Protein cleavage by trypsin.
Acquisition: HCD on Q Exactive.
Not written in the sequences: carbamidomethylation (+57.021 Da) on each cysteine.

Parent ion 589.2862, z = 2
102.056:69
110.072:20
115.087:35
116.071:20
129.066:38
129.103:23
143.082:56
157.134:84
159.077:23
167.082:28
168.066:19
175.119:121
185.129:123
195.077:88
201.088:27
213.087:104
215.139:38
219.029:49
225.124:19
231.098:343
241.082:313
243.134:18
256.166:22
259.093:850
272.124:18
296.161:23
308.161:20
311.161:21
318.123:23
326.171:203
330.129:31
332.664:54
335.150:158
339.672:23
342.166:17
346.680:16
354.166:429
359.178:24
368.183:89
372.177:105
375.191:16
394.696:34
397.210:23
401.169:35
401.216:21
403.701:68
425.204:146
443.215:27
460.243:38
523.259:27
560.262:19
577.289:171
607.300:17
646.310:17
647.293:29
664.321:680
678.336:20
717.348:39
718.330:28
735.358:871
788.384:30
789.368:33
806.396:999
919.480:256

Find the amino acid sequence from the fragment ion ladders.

The precursor ion (m/z 589.2862, charge 2+) has a neutral mass of 1176.558 Da.

y series read C-terminus first; origin at water plus a proton (19.018):
y1 175.119: +156.101 = R
y2 335.150: +160.031 = C(+57.02)
y ion 577.289: +242.139 = a gap that fits E + L/I, or K + N (order open)
y ion 664.321: +87.032 = S
y ion 735.358: +71.037 = A
y ion 806.396: +71.038 = A
y ion 919.480: +113.084 = L/I
Subtracting the last y ion from MH+: 258.09 = maybe E + E

Beginning at a proton (1.007), read the b ions from the N-terminus:
b2 259.093: +258.086 = maybe E + E
b3 372.177: +113.084 = L/I
b4 443.215: +71.038 = A

So far the sequence reads [gap 258.086]LAAS[gap 242.139]CR, with masses in place of the unread parts. L is written for L/I.

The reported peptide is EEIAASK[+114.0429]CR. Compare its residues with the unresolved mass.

EE accounts for the 258.086 gap (calc. 258.085).
K[+114.0429] accounts for the 242.139 gap (calc. 242.138).
Its calculated mass is 1176.556 Da, and the precursor gives 1176.558.

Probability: 0.99
Fragment assignments:
a1	102.056
int(AA-CO)	115.087
int(AA)	143.082
int(IA-CO)	157.134
int(AS)	159.077
y1	175.119
int(IA)	185.129
int(EI-CO)	215.139
int(EI-H2O)	225.124
a2	231.098
b2-H2O	241.082
int(EI)	243.134
int(IAA)	256.166
b2	259.093
y2-NH3	318.123
y4 2+	332.664
y2	335.150
b3-H2O	354.166
y5-H2O 2+	359.178
y5 2+	368.183
b3	372.177
y6-H2O 2+	394.696
int(ASK[+114.0429])	401.216
y6 2+	403.701
b4-H2O	425.204
b4	443.215
y7 2+	460.243
y3-NH3	560.262
y3	577.289
y4-H2O	646.310
y4-NH3	647.293
y4	664.321
y5-H2O	717.348
y5-NH3	718.330
y5	735.358
y6-H2O	788.384
y6-NH3	789.368
y6	806.396
y7	919.480